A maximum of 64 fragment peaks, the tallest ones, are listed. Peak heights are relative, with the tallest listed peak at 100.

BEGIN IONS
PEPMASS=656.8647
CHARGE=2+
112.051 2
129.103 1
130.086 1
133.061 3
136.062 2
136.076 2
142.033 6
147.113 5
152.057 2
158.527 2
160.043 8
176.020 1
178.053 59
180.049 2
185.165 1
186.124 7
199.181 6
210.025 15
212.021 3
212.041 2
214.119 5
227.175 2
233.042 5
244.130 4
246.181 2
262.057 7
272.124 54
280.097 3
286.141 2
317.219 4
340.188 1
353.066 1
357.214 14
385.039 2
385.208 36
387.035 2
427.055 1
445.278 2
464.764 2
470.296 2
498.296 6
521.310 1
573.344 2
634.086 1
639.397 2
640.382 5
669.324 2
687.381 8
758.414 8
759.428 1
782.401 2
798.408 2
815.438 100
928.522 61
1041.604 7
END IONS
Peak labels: y1 +K at 147.113, y2 +V at 246.181, y3 +A at 317.219, y4 +Q at 445.278, y5 +Q at 573.344, y6 +N at 687.381, y7 +A at 758.414, y8 +G at 815.438, y9 +I at 928.522, y9 2+ at 464.764, y10 +I at 1041.604, y10 2+ at 521.310, b3 +GDV at 272.124, b4 +I at 385.208, b5 +I at 498.296, y1-H2O at 129.103, y1-NH3 at 130.086, y8-NH3 at 798.408, a3 at 244.130, a4 at 357.214, a5 at 470.296, int II-CO at 199.181, int II at 227.175
Rank 1: GDVIIGANQQAVK - high
Mods: none | Elemental formula: C56H97N17O19 | Calculated monoisotopic mass: 1311.7147 Da | Precursor mass error: +0.1 ppm | Bond coverage: 10 of 12 | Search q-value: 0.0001 | Organism: Escherichia coli | Measured neutral mass: 1311.715 Da | Order not fixed by the main ion series: G1-V3

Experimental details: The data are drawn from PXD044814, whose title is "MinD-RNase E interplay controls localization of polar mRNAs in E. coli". Taxon: Escherichia coli. Conditions of this sample: strain: chi1488 (minicell-producing); material: minicells (cell poles); extract: anti-GFP pull-down of MS2-GFP-bound RNA, on-bead tryptic digest. Protease: trypsin. Measurements were performed with Q Exactive Plus as the instrument. Multiply charged fragments may be listed at their singly charged m/z, since the data were charge-deconvoluted.